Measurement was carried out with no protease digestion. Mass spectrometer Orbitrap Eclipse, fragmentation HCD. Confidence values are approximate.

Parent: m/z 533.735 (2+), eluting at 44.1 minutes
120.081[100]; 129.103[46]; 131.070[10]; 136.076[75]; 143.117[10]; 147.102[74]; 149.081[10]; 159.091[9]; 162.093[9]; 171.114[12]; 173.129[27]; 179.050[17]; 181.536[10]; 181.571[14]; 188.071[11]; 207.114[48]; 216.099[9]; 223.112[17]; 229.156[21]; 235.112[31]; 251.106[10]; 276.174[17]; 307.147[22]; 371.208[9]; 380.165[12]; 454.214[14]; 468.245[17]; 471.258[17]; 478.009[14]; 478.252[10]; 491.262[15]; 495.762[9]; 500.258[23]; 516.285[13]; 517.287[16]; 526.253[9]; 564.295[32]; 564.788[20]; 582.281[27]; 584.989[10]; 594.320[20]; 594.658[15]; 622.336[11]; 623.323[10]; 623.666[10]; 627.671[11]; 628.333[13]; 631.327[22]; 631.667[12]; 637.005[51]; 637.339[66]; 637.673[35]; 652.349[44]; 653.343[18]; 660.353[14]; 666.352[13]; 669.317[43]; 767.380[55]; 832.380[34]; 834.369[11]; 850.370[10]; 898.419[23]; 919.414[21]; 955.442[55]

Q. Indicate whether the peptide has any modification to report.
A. Yes: carbamidomethylation on C9.

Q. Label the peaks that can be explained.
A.
- y1, 179.050
- y2, 307.147
- y3, 454.214
- y5, 582.281
- y6, 669.317
- y7, 832.380
- y8, 919.414
- b2, 235.112
- b3-H2O, 380.165
- a2, 207.114
- immonium F, 120.081
- immonium Y, 136.076

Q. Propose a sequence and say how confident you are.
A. FSYSGAFKC[+57.0215]
ID confidence: 0.99